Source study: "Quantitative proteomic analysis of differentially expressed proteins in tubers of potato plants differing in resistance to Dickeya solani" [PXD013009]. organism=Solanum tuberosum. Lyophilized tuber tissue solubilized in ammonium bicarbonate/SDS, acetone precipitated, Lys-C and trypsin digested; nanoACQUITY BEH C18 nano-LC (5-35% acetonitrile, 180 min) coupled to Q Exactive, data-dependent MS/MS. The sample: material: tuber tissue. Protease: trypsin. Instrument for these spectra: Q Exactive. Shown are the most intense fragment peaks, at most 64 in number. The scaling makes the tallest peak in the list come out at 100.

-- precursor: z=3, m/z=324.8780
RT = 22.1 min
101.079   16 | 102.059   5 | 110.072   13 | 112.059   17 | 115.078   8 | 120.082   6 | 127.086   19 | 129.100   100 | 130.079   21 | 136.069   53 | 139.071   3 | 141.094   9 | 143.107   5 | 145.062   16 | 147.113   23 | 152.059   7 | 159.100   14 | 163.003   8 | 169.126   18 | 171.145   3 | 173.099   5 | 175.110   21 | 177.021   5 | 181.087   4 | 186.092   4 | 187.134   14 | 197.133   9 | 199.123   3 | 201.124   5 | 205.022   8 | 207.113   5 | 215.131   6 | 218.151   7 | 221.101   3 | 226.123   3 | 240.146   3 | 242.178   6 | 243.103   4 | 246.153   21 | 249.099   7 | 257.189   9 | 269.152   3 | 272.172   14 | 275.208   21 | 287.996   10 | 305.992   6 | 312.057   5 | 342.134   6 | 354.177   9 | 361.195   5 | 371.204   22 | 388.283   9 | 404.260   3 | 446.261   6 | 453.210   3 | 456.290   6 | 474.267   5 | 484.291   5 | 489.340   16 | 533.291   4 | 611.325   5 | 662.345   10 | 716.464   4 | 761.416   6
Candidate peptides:
  KGAGGITIKK [90%]
Modifications: none
Calculated monoisotopic mass: 971.6128 Da
Mass error: -0.6 ppm
Intensity explained: 15%
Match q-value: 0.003
Assignments: 147.113 y1+; 275.208 y2+; 354.177 b5-NH3+; 371.204 b5+; 456.290 a6+; 484.291 b6+; 489.340 y4+; 716.464 y7+